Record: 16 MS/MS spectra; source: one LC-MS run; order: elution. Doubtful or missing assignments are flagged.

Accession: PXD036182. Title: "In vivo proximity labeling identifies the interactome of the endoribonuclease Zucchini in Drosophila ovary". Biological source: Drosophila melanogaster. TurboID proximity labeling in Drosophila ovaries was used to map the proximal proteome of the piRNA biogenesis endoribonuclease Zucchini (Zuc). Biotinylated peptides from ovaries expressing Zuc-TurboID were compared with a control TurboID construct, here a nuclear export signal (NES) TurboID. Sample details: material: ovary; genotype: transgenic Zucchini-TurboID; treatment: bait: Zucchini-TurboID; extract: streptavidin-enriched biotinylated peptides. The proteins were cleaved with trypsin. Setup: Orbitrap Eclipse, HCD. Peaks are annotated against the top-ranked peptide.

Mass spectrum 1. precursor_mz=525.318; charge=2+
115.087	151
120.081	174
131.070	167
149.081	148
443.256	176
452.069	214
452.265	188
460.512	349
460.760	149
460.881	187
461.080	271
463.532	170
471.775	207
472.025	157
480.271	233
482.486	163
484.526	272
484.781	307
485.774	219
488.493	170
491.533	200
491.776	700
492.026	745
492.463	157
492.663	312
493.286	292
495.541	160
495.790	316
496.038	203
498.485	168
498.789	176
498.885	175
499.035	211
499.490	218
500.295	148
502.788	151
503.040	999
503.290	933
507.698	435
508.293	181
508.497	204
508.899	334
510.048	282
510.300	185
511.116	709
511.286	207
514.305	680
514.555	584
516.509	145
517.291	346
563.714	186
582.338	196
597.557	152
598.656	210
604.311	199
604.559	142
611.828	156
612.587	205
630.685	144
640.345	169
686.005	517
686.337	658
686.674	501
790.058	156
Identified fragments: -
Proposed sequence: no reliable match

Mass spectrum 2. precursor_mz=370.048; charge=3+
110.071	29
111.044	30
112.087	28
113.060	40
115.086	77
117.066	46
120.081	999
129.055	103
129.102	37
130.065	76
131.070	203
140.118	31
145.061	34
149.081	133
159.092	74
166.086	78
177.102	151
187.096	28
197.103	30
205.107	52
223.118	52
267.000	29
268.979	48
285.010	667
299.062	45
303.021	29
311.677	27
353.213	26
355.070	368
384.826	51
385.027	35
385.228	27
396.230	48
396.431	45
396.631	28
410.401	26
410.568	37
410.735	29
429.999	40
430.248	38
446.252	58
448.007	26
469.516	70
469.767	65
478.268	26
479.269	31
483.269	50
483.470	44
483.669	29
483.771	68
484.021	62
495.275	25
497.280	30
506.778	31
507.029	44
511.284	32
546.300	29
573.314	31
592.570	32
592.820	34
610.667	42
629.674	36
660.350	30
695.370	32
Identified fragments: -
Proposed sequence: no peptide assigned

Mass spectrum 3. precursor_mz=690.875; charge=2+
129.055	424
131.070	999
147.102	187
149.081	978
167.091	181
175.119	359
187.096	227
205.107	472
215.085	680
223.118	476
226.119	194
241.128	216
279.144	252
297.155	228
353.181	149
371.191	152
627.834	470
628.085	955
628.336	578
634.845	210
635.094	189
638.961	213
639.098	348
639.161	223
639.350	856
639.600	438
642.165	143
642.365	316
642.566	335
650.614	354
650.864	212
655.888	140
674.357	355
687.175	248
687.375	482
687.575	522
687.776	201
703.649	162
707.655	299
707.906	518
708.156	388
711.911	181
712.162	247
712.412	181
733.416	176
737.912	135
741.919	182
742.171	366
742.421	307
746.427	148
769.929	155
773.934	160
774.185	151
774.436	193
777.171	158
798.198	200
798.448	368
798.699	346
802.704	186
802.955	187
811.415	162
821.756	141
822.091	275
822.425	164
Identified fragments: -
Proposed sequence: none found

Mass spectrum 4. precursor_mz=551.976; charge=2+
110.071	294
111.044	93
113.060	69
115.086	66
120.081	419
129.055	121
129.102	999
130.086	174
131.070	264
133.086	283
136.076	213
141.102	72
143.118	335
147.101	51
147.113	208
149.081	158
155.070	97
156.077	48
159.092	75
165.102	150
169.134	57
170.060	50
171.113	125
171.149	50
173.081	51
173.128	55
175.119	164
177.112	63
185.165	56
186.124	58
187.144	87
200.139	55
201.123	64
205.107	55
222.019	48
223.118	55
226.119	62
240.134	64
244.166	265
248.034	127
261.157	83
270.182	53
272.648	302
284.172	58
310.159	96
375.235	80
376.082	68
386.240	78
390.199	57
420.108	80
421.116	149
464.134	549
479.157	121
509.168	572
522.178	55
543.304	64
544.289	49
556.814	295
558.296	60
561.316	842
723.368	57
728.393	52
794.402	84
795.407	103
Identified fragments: -
Proposed sequence: none found

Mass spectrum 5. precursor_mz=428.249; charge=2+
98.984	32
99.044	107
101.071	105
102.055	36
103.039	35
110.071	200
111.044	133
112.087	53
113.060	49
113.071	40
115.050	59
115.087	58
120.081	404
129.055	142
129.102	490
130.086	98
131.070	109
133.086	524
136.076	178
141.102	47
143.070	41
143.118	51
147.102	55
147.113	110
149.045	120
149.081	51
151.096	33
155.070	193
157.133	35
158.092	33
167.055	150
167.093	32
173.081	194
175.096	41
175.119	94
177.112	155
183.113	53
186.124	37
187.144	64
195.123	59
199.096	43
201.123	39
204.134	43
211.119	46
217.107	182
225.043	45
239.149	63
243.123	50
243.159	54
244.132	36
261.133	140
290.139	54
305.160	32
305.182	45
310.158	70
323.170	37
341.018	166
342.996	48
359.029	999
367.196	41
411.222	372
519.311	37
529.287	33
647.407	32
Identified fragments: -
Proposed sequence: no reliable match

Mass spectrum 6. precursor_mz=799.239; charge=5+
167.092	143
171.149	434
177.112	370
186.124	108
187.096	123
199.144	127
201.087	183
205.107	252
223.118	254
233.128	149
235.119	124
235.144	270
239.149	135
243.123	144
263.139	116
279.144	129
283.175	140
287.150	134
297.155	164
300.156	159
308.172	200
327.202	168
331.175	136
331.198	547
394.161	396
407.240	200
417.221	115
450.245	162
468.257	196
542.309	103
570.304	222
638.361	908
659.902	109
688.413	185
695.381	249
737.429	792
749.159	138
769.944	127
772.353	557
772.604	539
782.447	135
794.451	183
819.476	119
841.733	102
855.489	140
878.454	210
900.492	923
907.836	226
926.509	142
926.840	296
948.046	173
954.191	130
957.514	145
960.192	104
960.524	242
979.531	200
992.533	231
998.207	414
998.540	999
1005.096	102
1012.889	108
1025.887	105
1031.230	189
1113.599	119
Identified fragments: -
Proposed sequence: unassigned

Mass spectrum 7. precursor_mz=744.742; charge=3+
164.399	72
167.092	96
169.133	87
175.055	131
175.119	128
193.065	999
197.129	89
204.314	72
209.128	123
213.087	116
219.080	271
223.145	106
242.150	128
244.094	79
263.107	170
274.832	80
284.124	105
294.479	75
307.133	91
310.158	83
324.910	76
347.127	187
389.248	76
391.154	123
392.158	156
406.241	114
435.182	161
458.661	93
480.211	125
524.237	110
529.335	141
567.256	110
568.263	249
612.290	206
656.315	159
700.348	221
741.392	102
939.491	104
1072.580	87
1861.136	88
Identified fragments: -
Proposed sequence: unidentified

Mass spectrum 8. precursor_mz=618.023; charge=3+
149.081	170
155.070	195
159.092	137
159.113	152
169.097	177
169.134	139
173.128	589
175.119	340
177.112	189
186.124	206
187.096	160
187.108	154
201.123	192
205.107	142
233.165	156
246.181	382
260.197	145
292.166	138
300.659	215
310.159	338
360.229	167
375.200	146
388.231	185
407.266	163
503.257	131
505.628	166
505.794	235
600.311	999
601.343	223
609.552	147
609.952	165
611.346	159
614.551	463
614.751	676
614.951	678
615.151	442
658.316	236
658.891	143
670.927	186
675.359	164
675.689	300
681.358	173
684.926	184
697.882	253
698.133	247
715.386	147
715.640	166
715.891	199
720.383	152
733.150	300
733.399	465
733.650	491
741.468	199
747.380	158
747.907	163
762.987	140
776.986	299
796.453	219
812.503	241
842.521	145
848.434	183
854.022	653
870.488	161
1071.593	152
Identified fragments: -
Proposed sequence: unassigned

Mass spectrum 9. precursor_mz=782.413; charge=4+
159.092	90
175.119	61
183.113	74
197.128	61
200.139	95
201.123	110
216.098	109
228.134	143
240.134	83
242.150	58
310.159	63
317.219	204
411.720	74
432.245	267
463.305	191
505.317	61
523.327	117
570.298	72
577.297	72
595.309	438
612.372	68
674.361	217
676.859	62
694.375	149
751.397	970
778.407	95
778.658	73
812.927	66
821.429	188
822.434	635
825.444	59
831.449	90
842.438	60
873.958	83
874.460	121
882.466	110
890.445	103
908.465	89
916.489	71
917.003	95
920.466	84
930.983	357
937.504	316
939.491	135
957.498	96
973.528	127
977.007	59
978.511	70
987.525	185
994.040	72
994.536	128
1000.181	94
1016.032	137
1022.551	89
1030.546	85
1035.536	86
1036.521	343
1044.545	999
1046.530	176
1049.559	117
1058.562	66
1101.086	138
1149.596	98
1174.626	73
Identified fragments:
  890.45 y7
  1046.53 y9 +GV
  1174.63 y10 +K
  1000.18 y26^3+
  612.37 b6
  676.86 b12^2+
  570.30 b15^3+ +IEN
  920.47 b16^2+ +M
  977.01 b17^2+ +I
  694.38 b18^3+ +K
  240.13 b2-H2O
Proposed sequence: KELAAVRTVC(cam)SHIENMIKGVTFGFQYK
Conf.: good
Runners-up: -
Cleavages seen: 8 of 26 | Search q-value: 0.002

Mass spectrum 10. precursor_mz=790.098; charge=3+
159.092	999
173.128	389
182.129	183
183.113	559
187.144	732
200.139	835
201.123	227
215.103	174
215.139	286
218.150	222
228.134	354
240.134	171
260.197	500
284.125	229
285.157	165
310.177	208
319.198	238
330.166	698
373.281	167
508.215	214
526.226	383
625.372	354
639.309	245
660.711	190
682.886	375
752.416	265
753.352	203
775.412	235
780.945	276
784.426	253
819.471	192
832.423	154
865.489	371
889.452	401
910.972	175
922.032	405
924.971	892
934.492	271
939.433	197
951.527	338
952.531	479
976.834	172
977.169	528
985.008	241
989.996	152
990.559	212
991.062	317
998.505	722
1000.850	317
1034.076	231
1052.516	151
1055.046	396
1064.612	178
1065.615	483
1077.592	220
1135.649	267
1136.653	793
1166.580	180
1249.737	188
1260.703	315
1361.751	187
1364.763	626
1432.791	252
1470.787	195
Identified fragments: -
Proposed sequence: no peptide assigned

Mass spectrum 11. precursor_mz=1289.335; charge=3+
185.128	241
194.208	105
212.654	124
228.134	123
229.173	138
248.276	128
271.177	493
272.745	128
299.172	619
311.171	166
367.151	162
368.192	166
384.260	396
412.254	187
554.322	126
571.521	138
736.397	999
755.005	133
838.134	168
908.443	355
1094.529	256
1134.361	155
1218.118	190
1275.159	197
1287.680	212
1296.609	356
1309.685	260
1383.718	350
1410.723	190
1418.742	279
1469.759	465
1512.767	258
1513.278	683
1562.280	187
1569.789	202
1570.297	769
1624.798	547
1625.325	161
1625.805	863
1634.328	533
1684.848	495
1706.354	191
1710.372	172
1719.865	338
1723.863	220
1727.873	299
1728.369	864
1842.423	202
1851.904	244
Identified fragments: -
Proposed sequence: none found

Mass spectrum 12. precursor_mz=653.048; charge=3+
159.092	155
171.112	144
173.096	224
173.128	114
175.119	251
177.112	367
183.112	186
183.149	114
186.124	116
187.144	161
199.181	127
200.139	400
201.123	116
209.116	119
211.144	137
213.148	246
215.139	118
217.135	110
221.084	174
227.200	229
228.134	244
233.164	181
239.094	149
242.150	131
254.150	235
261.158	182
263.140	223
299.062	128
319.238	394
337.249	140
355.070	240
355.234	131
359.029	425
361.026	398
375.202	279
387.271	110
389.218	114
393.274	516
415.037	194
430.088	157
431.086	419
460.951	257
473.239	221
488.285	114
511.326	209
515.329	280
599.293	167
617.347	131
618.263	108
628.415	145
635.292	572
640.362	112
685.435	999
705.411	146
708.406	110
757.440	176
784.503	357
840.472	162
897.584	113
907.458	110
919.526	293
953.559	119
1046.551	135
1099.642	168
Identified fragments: -
Proposed sequence: no confident match

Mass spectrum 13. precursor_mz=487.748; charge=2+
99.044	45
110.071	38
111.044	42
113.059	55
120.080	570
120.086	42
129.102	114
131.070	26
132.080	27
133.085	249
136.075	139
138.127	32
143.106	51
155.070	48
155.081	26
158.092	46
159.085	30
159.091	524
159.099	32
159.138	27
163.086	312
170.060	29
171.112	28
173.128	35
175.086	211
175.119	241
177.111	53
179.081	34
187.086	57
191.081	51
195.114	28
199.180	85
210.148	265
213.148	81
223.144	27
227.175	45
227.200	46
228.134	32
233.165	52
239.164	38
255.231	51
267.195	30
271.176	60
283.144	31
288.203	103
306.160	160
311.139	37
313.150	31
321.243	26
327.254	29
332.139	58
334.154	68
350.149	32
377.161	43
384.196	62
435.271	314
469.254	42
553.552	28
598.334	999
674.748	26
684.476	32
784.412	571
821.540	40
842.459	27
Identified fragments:
  175.12 y1 +R
  288.20 y2 +L
  435.27 y3 +F
  598.33 y4 +Y
  158.09 y1-NH3
  271.18 y2-NH3
  120.08 F immonium
  136.08 Y immonium
Proposed sequence: TTSSYFLR
Conf.: speculative
Runners-up: -

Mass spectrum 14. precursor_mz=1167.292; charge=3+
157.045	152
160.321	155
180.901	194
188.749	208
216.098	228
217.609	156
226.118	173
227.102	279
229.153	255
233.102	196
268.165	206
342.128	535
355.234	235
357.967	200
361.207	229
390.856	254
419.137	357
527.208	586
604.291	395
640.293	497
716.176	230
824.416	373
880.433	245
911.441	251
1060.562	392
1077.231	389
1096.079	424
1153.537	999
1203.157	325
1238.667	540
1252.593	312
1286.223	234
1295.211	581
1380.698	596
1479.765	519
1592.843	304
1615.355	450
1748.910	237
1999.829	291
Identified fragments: -
Proposed sequence: unidentified

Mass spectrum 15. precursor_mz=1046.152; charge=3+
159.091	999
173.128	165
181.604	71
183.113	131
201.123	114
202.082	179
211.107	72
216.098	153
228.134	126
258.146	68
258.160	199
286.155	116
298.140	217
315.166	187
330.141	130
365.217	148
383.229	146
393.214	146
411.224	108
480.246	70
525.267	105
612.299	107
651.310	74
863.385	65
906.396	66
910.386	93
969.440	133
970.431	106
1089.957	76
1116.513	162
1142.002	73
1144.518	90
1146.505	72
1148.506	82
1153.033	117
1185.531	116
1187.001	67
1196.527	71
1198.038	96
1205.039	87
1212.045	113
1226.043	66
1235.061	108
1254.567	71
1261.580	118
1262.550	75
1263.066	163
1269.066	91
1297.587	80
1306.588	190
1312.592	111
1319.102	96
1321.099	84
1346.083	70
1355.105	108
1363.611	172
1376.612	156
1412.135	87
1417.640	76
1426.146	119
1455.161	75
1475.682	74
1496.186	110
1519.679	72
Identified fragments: -
Proposed sequence: unknown

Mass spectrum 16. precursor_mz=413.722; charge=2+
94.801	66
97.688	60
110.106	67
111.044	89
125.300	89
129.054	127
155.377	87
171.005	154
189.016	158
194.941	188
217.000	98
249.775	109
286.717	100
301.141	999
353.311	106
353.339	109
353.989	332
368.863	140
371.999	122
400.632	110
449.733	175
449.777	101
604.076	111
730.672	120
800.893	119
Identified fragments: -
Proposed sequence: unidentified